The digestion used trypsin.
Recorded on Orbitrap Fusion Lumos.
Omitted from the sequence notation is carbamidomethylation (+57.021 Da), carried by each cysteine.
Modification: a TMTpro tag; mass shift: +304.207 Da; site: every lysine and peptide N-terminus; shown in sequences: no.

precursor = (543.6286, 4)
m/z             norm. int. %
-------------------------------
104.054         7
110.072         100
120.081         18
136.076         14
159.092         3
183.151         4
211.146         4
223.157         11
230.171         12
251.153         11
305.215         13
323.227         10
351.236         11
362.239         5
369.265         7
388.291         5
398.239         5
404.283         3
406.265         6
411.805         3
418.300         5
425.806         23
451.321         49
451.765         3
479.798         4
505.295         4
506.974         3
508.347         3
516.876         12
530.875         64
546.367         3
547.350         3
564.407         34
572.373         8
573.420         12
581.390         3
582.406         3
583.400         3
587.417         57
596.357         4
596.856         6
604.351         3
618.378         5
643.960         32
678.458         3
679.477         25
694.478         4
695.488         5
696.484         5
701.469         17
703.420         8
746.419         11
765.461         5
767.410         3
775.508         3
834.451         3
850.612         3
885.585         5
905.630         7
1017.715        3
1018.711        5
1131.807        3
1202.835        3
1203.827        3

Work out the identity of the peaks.
* 451.321 = y(1) +K
* 564.407 = y(2) +L
* 701.469 = y(3) +H
* 351.236 = y(3)++
* 885.585 = y(5) +AL
* 369.265 = b(1)++ +K
* 850.612 = b(2) +L
* 425.806 = b(2)++
* 530.875 = b(4)++ +PL
* 587.417 = b(5)++ +I
* 643.960 = b(6)++ +L
* 679.477 = b(7)++ +A
* 183.151 = int. LP-CO
* 211.146 = int. LP
* 223.157 = int. LH-CO
* 251.153 = int. LH
* 110.072 = Imm-H
* 305.215 = tag ion

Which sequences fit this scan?
KLPLILALHLK
Est. probability: 0.99
Close rivals: none in contention

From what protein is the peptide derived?
Ubiquitin carboxyl-terminal hydrolase 12 (Usp12, Q9D9M2), residues 250 to 260.

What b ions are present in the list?
b1, b2, b4, b5, b6 and b7.

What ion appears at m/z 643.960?
The ion b(6)++ accounts for m/z 643.960: the first 6 residues (KLPLIL), charge 2+.